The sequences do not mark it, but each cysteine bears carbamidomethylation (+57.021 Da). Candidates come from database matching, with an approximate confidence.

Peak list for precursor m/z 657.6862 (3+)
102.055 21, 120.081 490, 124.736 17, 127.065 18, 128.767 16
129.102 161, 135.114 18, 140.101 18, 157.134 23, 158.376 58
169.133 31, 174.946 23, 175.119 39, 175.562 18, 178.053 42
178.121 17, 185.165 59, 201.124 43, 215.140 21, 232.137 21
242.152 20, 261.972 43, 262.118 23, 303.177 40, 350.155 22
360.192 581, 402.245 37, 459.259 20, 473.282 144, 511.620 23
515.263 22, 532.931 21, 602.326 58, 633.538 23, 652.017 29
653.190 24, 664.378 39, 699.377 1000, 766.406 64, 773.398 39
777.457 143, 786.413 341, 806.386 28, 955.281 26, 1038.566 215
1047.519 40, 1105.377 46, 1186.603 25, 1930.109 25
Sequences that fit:
#1 IGAVHSVIFGGFSPEAVAGR - 99%
Modifications: none
Formula: C90H139N25O25
Calculated mass: 1970.0374 Da
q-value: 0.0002
Order not shown by the fragments: I1-A3, V4-V7
Fragment matches:
102.055,E immonium
120.081,F immonium
175.119,y1
232.137,y2
242.152,b3
262.118,internal FGG
303.177,y3
402.245,y4
473.282,y5
515.263,y11-H2O(2+)
602.326,y6
652.017,p-NH3(3+)
664.378,b7
699.377,y7
777.457,b8
786.413,y8
1038.566,b11
1047.519,y11

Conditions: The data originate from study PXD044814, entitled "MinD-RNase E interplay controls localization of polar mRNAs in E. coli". Organism of origin: Escherichia coli. Sample conditions: strain: chi1488 (minicell-producing); material: minicells (cell poles); extract: anti-GFP pull-down of MS2-GFP-bound RNA, on-bead tryptic digest. enzyme=trypsin. Note that the instrument was Q Exactive Plus. Charge deconvolution was applied to those fragments whose charge was readable.